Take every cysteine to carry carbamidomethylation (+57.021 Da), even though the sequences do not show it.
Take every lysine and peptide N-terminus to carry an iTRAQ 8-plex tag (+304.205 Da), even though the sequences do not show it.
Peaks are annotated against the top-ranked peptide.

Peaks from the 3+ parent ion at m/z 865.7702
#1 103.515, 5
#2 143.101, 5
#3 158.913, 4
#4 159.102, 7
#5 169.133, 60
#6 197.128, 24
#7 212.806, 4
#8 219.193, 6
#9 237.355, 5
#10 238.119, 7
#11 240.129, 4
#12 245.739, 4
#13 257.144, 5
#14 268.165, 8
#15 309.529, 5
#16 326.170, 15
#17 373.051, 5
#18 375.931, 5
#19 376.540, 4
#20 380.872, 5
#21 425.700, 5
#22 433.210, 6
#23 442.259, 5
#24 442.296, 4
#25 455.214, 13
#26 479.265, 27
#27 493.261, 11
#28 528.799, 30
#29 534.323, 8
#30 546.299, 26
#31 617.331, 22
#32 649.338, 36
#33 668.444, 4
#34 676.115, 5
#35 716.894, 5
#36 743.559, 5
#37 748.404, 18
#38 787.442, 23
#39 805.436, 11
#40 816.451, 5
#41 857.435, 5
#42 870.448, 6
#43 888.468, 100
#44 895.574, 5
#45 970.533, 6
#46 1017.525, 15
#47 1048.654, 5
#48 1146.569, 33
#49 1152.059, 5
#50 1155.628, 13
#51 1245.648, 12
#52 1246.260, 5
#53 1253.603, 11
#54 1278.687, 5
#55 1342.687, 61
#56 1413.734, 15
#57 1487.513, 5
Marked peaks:
* 169.133 = PV-28 internal
* 197.128 = PV internal
* 268.165 = PVA internal
* 326.170 = PVE internal
* 455.214 = PVEE internal
* 534.323 = b3
* 546.299 = y6
* 617.331 = y7
* 649.338 = b4
* 748.404 = b5
* 787.442 = y9
* 805.436 = b6
* 888.468 = b7-98
* 1017.525 = y11
* 1146.569 = y12
* 1155.628 = b10-98
* 1245.648 = y13
* 1253.603 = b10
* 1342.687 = y14
* 1413.734 = y15
Best candidate: TAGDVGT(ph)PVAPVEETGLAGSGGRL
Probability: 0.99
Modified residues: phosphorylation on T7 | Explained intensity: 69% | Cleavages seen: 12 of 23 | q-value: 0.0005 | Protein: Small ribosomal subunit protein eS1 (PHATRDRAFT_17545, B7FPM3) | Protein's organism: Phaeodactylum tricornutum | Measured neutral mass: 2594.289 Da | Order not shown by the fragments: T1-G3, T7-V9, E14-T15, G16-L17, G19-L24

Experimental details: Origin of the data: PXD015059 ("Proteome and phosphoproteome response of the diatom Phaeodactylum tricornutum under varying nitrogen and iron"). Species sampled: Phaeodactylum tricornutum. Sample details: material: cells. The protein sample was treated with trypsin for digestion. Run on LTQ Orbitrap Velos.